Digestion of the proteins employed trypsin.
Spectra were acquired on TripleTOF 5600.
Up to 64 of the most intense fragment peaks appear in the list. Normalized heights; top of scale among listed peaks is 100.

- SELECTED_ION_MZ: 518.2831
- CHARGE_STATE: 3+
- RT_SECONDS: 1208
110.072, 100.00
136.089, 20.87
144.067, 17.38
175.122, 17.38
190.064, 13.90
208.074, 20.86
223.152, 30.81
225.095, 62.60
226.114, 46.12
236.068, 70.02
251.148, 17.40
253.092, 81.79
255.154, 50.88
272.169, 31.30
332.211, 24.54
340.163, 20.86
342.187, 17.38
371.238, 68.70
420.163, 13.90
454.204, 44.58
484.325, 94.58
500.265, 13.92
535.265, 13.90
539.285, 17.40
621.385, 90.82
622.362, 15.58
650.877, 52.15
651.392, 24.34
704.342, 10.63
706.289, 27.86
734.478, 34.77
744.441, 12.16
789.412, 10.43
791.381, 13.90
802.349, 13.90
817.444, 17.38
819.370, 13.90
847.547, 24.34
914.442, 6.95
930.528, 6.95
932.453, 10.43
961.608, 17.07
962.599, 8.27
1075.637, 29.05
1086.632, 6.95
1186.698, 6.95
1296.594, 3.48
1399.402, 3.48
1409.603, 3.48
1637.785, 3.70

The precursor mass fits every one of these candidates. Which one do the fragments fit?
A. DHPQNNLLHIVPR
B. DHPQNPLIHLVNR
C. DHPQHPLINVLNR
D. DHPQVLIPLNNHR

Selected: A, DHPQNNLLHIVPR.

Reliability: 99%
Matched peaks: 175.122 y1+ | 272.169 y2+ | 371.238 y3+ | 484.325 y4+ | 621.385 y5+ | 734.478 y6+ | 847.547 y7+ | 961.608 y8+ | 1075.637 y9+ | 650.877 y11++ | 253.092 b2+ | 706.289 b6+ | 819.370 b7+ | 932.453 b8+ | 535.265 b9++ | 802.349 b7-NH3+ | 914.442 b8-H2O+ | 225.095 a2+ | 791.381 a7+ | 251.148 int(LH) | 340.163 int(PQN) | 454.204 int(PQNN) | 110.072 immonium H